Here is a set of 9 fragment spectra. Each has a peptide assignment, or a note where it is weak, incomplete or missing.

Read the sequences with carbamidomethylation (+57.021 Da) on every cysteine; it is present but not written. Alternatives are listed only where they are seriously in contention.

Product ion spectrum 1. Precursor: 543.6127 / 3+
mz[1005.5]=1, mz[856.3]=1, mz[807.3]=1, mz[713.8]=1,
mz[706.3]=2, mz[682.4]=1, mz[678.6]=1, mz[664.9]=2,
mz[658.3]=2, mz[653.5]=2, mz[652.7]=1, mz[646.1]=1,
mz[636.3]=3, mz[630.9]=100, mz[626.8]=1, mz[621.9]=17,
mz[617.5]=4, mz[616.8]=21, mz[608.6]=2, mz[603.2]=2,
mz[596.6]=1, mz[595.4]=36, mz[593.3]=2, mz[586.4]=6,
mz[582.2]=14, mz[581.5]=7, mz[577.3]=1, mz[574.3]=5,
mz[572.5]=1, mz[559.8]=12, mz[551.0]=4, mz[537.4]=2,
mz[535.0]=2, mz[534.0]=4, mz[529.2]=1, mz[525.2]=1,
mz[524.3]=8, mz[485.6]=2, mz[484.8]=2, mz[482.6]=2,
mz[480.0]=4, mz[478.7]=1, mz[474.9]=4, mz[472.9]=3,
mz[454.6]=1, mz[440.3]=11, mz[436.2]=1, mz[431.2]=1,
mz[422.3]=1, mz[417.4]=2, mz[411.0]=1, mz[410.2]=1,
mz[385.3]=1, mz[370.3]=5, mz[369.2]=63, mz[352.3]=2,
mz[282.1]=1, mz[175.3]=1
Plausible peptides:
- S(ph)RLPGTAAAAAAAAPPR, 95%
Marked peaks: 369.2 -> y3 | 440.3 -> y4 | 524.3 -> b11(2+) | 559.8 -> b12(2+) | 595.4 -> b13(2+) | 630.9 -> b14(2+) | 636.3 -> y7-NH3 | 574.3 -> b5-NH3 | 551.0 -> b12-H2O(2+) | 586.4 -> b13-H2O(2+) | 621.9 -> b14-H2O(2+) | 582.2 -> y6 or b14-H3PO4(2+) | 370.3 -> y3 M+1

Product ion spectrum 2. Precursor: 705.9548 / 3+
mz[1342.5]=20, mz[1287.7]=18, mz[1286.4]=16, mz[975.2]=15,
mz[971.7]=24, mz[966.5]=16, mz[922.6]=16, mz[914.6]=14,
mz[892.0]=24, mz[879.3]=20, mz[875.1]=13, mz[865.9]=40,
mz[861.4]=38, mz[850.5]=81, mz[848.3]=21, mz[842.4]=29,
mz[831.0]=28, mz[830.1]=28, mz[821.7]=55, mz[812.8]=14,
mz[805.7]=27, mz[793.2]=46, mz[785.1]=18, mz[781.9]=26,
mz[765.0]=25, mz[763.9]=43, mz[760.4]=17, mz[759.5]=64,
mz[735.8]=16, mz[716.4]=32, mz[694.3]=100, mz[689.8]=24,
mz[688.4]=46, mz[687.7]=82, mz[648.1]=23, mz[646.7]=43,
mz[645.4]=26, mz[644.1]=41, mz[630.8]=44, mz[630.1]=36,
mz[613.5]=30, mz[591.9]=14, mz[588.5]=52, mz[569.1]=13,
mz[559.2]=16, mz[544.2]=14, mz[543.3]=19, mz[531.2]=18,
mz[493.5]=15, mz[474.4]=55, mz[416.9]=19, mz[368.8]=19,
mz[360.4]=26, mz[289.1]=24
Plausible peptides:
- EAANAAM(ox)S(ph)TAASGGAGGGGGGGANR, 55%
- EAANAAM(ox)STAAS(ph)GGAGGGGGGGANR, 20%
- EAANAAM(ox)ST(ph)AASGGAGGGGGGGANR, 20%
Marked peaks (top candidate): 289.1 -> y2 | 360.4 -> y3 | 474.4 -> y5 | 531.2 -> y6 | 588.5 -> y7 | 645.4 -> y8 | 759.5 -> y10 | 842.4 -> b8 | 1286.4 -> b14 | 644.1 -> b14(2+) | 793.2 -> b19(2+) | 850.5 -> b21(2+) | 879.3 -> b22(2+) | 971.7 -> b24(2+) | 687.7 -> b17-H3PO4(2+) | 830.1 -> b22-H3PO4(2+) | 922.6 -> b24-H3PO4(2+) | 821.7 -> b20(2+) or y20-H2O(2+) | 865.9 -> y21(2+) or b23-H3PO4(2+) | 760.4 -> y10 M+1

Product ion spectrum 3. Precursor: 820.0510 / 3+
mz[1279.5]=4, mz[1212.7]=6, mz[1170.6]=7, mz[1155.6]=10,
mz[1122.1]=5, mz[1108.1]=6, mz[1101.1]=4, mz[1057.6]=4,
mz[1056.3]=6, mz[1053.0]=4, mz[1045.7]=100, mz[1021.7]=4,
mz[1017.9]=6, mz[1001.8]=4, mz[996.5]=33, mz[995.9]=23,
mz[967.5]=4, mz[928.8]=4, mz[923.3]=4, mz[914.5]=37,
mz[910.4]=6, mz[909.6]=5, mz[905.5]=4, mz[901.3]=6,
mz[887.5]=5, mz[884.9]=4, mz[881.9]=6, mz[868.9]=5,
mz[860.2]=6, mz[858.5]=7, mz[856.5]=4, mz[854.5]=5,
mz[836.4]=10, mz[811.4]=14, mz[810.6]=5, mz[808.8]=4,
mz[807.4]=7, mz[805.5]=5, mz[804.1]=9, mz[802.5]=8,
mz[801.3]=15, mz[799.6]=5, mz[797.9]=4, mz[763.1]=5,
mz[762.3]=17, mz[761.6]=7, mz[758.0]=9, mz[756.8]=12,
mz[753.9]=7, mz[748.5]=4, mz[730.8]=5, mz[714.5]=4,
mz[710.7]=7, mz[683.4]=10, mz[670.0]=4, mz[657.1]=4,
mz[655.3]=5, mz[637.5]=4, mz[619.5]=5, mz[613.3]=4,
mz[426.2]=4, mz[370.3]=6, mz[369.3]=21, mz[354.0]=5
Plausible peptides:
- NAGSGT(ph)DEPAPAAPAAAAAGVYVPPR, 65%
- NAGS(ph)GTDEPAPAAPAAAAAGVYVPPR, 25%
Marked peaks (top candidate): 369.3 -> y3 | 858.5 -> y8 | 683.4 -> b7 | 801.3 -> b18(2+) | 836.4 -> b19(2+) | 914.5 -> b21(2+) | 995.9 -> b22(2+) | 1045.7 -> b23(2+) | 811.4 -> b9-H3PO4 | 756.8 -> b17-H2O(2+) or b17-NH3(2+) | 370.3 -> y3 M+1

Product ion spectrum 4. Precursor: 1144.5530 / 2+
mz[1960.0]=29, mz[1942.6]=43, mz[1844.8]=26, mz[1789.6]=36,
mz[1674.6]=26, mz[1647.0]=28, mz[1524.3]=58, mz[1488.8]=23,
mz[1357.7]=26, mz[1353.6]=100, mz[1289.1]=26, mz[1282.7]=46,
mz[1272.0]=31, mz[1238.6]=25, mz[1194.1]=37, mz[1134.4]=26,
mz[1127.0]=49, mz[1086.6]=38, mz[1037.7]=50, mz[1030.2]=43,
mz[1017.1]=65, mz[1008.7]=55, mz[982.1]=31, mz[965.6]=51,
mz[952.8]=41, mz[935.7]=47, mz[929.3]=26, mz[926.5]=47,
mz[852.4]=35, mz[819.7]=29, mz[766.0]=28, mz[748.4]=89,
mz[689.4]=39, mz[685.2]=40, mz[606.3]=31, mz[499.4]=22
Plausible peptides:
- QAS(ph)GAAGAAAVAGGLEGLAGEGLPGR, 90%
Marked peaks: 499.4 -> y5 | 685.2 -> y7 | 926.5 -> y10 | 1282.7 -> y14 | 1353.6 -> y15 | 935.7 -> b11 | 1789.6 -> b21 | 1960.0 -> b23 | 965.6 -> b13-H3PO4

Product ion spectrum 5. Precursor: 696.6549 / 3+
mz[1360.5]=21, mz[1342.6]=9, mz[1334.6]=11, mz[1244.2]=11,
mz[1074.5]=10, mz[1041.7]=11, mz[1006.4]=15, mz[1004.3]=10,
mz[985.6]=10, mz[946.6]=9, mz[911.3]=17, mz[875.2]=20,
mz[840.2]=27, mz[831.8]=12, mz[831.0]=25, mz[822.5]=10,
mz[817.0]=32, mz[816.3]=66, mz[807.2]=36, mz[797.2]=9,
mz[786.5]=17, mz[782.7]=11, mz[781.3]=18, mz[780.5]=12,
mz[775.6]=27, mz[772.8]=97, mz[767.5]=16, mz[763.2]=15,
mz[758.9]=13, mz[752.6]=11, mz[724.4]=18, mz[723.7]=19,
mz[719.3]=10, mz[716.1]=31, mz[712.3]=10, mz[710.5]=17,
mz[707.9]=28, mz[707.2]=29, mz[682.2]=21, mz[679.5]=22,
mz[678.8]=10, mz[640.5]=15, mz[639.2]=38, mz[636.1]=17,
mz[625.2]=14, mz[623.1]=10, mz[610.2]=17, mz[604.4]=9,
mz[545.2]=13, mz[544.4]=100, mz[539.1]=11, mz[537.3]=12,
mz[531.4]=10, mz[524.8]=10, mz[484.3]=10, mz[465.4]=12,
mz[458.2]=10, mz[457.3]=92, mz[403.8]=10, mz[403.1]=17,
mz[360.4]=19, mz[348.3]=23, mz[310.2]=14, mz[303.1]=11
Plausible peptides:
- S(ph)LEELEDLYTSALSPGGAR, 70%
- SLEELEDLYT(ph)SALSPGGAR, 15%
- SLEELEDLYTS(ph)ALSPGGAR, 15%
Marked peaks (top candidate): 303.1 -> y3 | 360.4 -> y4 | 457.3 -> y5 | 544.4 -> y6 | 719.3 -> y14(2+) | 775.6 -> y15(2+) | 840.2 -> y16(2+) | 539.1 -> b4 | 781.3 -> b6 | 1360.5 -> b11 | 716.1 -> b12(2+) | 772.8 -> b13(2+) | 1074.5 -> b9-H3PO4 | 1342.6 -> b11-H2O | 767.5 -> b14-H3PO4(2+) | 807.2 -> b14-H2O(2+) | 816.3 -> b14(2+) or b15-H3PO4(2+) | 458.2 -> y5 M+1 | 545.2 -> y6 M+1

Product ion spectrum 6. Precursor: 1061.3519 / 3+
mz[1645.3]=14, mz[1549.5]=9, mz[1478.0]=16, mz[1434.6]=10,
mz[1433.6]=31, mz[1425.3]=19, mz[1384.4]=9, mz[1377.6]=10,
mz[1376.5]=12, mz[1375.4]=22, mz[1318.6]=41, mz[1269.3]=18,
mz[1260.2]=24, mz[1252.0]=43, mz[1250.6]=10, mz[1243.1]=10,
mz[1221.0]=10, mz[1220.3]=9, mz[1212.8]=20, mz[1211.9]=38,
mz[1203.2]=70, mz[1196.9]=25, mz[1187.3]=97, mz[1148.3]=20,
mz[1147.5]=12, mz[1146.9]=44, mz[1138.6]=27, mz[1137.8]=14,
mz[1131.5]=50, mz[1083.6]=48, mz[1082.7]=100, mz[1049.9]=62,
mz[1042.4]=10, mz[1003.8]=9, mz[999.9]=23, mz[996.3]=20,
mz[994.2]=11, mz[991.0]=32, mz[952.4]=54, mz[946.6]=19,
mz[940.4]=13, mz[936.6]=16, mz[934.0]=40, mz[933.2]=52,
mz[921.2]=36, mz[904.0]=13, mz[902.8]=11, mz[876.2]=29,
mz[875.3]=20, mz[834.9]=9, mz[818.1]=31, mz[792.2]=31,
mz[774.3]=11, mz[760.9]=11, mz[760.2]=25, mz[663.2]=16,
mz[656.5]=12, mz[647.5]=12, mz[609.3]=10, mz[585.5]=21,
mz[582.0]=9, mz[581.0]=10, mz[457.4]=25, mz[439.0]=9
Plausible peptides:
- DDSDDDEEDS(ph)DDDDDDEDMEEAKPAAAK, 99%
Marked peaks: 457.4 -> y5 | 585.5 -> y6 | 656.5 -> y7 | 581.0 -> y11(2+) | 760.2 -> y14(2+) | 818.1 -> y15(2+) | 875.3 -> y16(2+) | 933.2 -> y17(2+) | 1131.5 -> y20(2+) | 1375.4 -> y24(2+) | 663.2 -> b6 | 792.2 -> b7 | 921.2 -> b8 | 1203.2 -> b10 | 1082.7 -> y20-H3PO4(2+) | 1269.3 -> y23-H3PO4(2+) | 774.3 -> b7-H2O | 1220.3 -> b11-H3PO4 | 1250.6 -> b22-H3PO4(2+)

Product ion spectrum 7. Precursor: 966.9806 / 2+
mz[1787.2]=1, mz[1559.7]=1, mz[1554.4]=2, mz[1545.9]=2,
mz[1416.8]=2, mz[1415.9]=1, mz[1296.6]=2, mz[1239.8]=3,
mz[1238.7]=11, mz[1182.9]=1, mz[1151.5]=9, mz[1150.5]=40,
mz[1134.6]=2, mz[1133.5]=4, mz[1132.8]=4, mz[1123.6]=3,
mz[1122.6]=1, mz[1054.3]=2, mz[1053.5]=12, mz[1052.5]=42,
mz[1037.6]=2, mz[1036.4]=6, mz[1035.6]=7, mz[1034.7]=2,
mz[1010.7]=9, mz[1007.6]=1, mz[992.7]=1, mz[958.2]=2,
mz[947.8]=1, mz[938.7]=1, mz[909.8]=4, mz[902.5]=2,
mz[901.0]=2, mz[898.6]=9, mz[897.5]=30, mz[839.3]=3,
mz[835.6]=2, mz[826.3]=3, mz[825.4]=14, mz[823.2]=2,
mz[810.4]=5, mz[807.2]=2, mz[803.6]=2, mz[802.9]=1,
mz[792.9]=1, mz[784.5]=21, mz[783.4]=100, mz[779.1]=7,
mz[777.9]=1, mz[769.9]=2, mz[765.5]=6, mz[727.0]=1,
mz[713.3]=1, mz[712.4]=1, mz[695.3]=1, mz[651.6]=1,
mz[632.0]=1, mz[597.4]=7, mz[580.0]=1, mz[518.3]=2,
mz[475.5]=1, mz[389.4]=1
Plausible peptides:
- VLS(ph)SDIDLLNPPAELEK, 65%
- VLSS(ph)DIDLLNPPAELEK, 30%
Marked peaks (top candidate): 783.4 -> y7 | 897.5 -> y8 | 1010.7 -> y9 | 1123.6 -> y10 | 1238.7 -> y11 | 810.4 -> b7 | 1150.5 -> b10 | 765.5 -> y7-H2O | 597.4 -> b6-H3PO4 | 712.4 -> b7-H3PO4 | 825.4 -> b8-H3PO4 | 1052.5 -> b10-H3PO4 | 1133.5 -> b10-NH3 | 784.5 -> y7 M+1 | 826.3 -> b8-H3PO4 M+1 | 898.6 -> y8 M+1 | 1053.5 -> b10-H3PO4 M+1 | 1134.6 -> b10-NH3 M+1 | 1151.5 -> b10 M+1 | 1239.8 -> y11 M+1

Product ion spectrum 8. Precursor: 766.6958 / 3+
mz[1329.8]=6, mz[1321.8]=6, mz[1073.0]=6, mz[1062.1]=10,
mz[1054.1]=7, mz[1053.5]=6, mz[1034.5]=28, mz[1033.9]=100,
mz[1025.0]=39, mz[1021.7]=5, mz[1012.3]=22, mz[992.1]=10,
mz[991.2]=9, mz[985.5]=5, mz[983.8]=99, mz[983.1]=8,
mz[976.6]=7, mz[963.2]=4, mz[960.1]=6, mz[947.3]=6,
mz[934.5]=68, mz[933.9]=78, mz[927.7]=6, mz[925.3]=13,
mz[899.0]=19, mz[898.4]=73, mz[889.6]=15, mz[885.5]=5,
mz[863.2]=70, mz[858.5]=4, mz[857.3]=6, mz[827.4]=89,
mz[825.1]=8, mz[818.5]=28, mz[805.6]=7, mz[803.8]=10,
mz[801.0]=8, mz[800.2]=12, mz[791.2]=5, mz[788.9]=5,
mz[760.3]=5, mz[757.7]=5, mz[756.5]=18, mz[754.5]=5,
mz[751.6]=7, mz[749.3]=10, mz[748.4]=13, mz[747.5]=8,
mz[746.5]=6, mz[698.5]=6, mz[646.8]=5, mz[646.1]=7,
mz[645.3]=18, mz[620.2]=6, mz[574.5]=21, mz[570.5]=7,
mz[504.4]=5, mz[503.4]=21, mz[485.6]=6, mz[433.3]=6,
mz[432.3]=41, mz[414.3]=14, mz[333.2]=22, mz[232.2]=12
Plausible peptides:
- S(ph)NSGAALGSDTGAVTAAAAAAAVTGR, 60%
- SNSGAALGS(ph)DTGAVTAAAAAAAVTGR, 10%
- SNS(ph)GAALGSDTGAVTAAAAAAAVTGR, 10%
- SNSGAALGSDTGAVT(ph)AAAAAAAVTGR, 5%
Marked peaks (top candidate): 232.2 -> y2 | 333.2 -> y3 | 432.3 -> y4 | 503.4 -> y5 | 574.5 -> y6 | 645.3 -> y7 | 756.5 -> b17(2+) | 827.4 -> b19(2+) | 863.2 -> b20(2+) | 898.4 -> b21(2+) | 933.9 -> b22(2+) | 983.8 -> b23(2+) | 1033.9 -> b24(2+) | 414.3 -> y4-H2O | 698.5 -> y8-H2O | 747.5 -> b17-H2O(2+) | 818.5 -> b19-H2O(2+) | 889.6 -> b21-H2O(2+) | 1025.0 -> b24-H2O(2+) | 1053.5 -> b25-H2O(2+) | 433.3 -> y4 M+1 | 504.4 -> y5 M+1 | 646.1 -> y7 M+1

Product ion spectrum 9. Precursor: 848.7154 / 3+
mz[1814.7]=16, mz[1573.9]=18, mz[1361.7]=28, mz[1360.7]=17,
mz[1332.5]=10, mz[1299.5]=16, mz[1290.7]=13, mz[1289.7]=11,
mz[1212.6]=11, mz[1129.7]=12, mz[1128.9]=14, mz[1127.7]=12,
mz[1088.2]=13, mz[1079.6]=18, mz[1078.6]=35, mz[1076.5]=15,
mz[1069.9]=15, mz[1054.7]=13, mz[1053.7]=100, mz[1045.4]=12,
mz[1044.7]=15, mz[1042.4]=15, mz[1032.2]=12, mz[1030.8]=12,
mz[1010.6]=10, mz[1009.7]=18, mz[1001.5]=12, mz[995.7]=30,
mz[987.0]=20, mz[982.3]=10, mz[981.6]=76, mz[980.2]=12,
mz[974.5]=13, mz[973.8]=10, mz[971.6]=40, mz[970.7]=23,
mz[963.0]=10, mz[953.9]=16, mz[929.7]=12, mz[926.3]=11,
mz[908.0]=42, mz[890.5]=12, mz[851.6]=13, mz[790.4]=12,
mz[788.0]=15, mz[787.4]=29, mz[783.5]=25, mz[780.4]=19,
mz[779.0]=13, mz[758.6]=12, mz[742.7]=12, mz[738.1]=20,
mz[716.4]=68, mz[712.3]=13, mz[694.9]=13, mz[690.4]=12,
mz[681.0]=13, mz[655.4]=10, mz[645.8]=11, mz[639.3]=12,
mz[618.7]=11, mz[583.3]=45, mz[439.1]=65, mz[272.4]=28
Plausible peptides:
- GGGAAGVTS(ph)PAAVAAAAAAAGALM(ox)GSS(ph)PR, 70%
- GGGAAGVT(ph)SPAAVAAAAAAAGALM(ox)GSS(ph)PR, 15%
- GGGAAGVTS(ph)PAAVAAAAAAAGALM(ox)GS(ph)SPR, 5%
Marked peaks (top candidate): 272.4 -> y2 | 439.1 -> y3 | 583.3 -> y5 | 971.6 -> y9 | 1042.4 -> y10 | 1076.5 -> b13 | 1289.7 -> b16 | 645.8 -> b16(2+) | 1360.7 -> b17 | 681.0 -> b17(2+) | 716.4 -> b18(2+) | 1573.9 -> b20 | 787.4 -> b20(2+) | 851.6 -> b22(2+) | 1814.7 -> b23 | 908.0 -> b23(2+) | 981.6 -> b24(2+) | 1053.7 -> b26(2+) | 712.3 -> y6-H2O | 690.4 -> y15-H2O(2+) | 1078.6 -> y23-H2O(2+) | 1044.7 -> b26-H2O(2+)

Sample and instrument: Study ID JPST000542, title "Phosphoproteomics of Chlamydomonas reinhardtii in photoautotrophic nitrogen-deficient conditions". Enzyme used for proteolysis: trypsin. What were the spectra measured on? LTQ Orbitrap. Expect fragment mass errors of up to 0.5 m/z.